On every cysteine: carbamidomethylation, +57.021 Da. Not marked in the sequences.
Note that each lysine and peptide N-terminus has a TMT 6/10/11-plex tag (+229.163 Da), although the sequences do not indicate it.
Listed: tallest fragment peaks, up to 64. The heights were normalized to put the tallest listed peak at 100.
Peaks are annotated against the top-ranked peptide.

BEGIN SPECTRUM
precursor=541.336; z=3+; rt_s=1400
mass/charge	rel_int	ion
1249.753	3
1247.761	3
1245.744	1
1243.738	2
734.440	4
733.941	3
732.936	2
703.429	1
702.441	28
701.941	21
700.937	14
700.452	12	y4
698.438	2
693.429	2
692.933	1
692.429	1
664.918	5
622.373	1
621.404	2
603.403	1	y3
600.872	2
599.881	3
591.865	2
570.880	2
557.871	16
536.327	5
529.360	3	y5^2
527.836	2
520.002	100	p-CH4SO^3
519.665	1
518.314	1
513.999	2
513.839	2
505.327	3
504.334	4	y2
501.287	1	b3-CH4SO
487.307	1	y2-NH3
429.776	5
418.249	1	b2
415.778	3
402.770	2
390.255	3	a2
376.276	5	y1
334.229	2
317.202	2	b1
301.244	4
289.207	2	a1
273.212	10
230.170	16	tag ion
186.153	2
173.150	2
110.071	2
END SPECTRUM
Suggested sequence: STM(ox)KPVQK (0.90)
Modified residues: oxidation on M3
Molecular formula: C63[13C]12H131N14[15N]3O19S
Theoretical neutral mass: 1620.9841 Da
Explained intensity: 47%
Backbone bonds with an ion: 7 of 7
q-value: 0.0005
Protein match: Endoplasmic reticulum chaperone BiP (Hspa5, P06761)
Residues: 337-344
Species: Rattus norvegicus
Precursor neutral mass: 1620.986 Da
Residues whose order the peaks leave open: none

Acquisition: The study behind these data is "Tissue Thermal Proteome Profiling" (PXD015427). The sample was obtained from Rattus norvegicus. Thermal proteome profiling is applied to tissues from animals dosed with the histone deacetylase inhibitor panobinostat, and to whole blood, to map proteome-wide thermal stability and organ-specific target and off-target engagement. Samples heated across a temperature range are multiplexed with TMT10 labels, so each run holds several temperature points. The digesting enzyme was trypsin. Instrument: Q Exactive; fragmentation: HCD.